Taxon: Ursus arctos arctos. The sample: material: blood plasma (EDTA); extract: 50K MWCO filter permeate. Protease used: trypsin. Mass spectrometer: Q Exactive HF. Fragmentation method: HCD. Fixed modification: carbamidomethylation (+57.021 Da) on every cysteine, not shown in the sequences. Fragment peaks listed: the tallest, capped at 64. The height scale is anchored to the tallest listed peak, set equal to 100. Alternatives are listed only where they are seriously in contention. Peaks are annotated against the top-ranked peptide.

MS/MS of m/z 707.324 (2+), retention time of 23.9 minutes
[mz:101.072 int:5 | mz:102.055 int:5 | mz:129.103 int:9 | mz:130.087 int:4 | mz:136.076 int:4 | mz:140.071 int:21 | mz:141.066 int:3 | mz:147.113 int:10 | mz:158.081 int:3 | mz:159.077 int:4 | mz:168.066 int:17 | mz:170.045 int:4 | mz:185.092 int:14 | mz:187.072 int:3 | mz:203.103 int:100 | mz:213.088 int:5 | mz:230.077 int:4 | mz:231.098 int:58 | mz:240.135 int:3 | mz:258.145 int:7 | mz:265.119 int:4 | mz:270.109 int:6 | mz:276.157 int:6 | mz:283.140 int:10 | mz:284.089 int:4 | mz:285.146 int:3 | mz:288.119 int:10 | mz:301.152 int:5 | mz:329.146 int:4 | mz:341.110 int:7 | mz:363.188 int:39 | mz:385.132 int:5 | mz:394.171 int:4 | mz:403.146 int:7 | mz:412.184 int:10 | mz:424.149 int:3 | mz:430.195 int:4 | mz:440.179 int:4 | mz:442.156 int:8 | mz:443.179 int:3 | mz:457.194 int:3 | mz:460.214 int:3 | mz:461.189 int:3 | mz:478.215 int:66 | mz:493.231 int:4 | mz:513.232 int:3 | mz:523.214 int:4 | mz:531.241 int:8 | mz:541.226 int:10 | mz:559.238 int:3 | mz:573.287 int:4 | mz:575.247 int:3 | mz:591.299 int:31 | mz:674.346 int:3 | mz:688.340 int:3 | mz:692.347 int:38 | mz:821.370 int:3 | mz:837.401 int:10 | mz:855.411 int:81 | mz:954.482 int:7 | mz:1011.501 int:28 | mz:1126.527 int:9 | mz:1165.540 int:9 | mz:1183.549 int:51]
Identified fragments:
102.055,Imm-E
129.103,y1-H2O
130.087,y1-NH3
136.076,Imm-Y
147.113,y1
159.077,EG-CO internal
187.072,EG internal
203.103,a2
213.088,b2-H2O
230.077,GDG internal
231.098,b2
258.145,y2-H2O
265.119,YT internal
270.109,b3-H2O
276.157,y2
288.119,b3
329.146,GDGV internal
363.188,y3
385.132,b4-H2O
403.146,b4
442.156,b5-H2O
461.189,y4-NH3
478.215,y4
493.231,YTLN(deam) internal
531.241,a6
541.226,b6-H2O
559.238,b6
573.287,y5-H2O
591.299,y5
692.347,y6
837.401,y7-H2O
855.411,y7
954.482,y8
1011.501,y9
1126.527,y10
1165.540,y11-H2O
1183.549,y11
Proposed peptide: TEGDGVYTLN(deam)SEK [0.99]
Modified residues: deamidation on N10; Calculated mass: 1412.6307 Da; Backbone bonds with an ion: 11 of 12; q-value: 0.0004; Observed mass: 1412.633 Da